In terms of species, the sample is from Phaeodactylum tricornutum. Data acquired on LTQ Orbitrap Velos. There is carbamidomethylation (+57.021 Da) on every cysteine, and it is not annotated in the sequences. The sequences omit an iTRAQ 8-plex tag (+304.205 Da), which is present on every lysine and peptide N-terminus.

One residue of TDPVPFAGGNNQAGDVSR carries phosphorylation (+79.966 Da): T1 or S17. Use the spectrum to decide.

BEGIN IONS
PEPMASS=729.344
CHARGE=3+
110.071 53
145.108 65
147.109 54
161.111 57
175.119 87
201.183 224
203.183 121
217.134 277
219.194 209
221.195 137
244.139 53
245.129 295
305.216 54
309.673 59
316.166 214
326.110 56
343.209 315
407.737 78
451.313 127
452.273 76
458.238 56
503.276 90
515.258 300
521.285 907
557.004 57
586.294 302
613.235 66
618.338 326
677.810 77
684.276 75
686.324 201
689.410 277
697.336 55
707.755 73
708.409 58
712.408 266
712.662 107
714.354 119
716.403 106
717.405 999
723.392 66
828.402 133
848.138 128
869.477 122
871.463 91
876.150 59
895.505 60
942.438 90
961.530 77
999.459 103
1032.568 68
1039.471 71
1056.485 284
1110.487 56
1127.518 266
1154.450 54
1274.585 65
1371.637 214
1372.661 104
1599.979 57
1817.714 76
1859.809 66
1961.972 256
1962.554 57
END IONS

On the basis of b2+ at 521.285, b3+ at 618.338 and b4+ at 717.405, the site that fits is S17, not T1. It sits on S17: TDPVPFAGGNNQAGDVS[+79.9663]R.

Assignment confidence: 99%
Peak assignments: 175.12 -> y1+; 613.24 -> y5+; 684.28 -> y6+; 1154.45 -> y11+; 521.29 -> b2+; 618.34 -> b3+; 717.41 -> b4+; 961.53 -> b6+; 1032.57 -> b7+; 244.14 -> y2-H3PO4+; 343.21 -> y3-H3PO4+; 458.24 -> y4-H3PO4+; 515.26 -> y5-H3PO4+; 586.29 -> y6-H3PO4+; 714.35 -> y7-H3PO4+; 828.40 -> y8-H3PO4+; 942.44 -> y9-H3PO4+; 999.46 -> y10-H3PO4+; 1056.49 -> y11-H3PO4+; 1127.52 -> y12-H3PO4+; 1274.59 -> y13-H3PO4+; 1371.64 -> y14-H3PO4+; 686.32 -> y14-H3PO4++; 503.28 -> b2-H2O+; 689.41 -> a4+; 217.13 -> int(PF-CO); 245.13 -> int(PF); 316.17 -> int(PFA); 305.22 -> whole tag; 1372.66 -> y14-H3PO4+ isotope